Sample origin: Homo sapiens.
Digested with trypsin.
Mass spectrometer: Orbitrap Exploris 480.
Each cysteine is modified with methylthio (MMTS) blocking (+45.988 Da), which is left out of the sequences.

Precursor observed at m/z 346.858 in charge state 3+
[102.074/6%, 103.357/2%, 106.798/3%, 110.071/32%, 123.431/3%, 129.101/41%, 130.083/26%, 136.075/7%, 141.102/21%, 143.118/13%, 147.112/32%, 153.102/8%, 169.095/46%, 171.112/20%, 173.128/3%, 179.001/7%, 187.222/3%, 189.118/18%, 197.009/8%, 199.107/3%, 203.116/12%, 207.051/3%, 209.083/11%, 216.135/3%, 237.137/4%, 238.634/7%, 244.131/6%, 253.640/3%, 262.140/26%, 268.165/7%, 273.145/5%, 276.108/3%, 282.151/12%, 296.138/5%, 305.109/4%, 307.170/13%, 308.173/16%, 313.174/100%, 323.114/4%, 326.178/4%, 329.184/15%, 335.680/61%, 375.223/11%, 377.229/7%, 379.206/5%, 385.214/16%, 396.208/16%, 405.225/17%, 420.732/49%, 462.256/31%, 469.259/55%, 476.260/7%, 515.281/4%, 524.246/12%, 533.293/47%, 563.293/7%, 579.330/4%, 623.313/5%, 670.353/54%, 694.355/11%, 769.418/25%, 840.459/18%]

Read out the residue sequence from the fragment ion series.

Precursor m/z = 346.858, charge = 3+, neutral mass = 1037.552 Da.

y series, C-terminal end first, starting from the mass of water plus a proton (19.018):
y1 147.112: +128.094 = K
y2 262.140: +115.028 = D
y3 375.223: +113.083 = L/I
y4 462.256: +87.033 = S
y5 533.293: +71.037 = A
y6 670.353: +137.060 = H
y7 769.418: +99.065 = V
y8 840.459: +71.041 = A
MH+ exceeds the last y ion by 198.10, corresponding to a gap that may be P + T (this step gives no order)

Together the steps give [198.10]AVHASLDK, with each open stretch written as its mass. Each L may be isoleucine.

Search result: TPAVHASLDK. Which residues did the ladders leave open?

TP accounts for the 198.10 gap (calc. 198.100).
The peptide's calculated mass is 1037.551 Da.

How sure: 99%
Peak annotations:
147.112  y1
262.140  y2
375.223  y3
462.256  y4
533.293  y5
670.353  y6
335.680  y6²⁺
769.418  y7
385.214  y7²⁺
840.459  y8
420.732  y8²⁺
469.259  y9²⁺
313.174  y9³⁺
199.107  b2
253.640  b5²⁺
129.101  y1-H2O
244.131  y2-H2O
515.281  y5-H2O
171.112  a2
237.137  internal VH
268.165  internal PAV
296.138  internal HAS
308.173  internal AVH
379.206  internal AVHA
405.225  internal PAVH
476.260  internal PAVHA
563.293  internal PAVHAS
110.071  imm H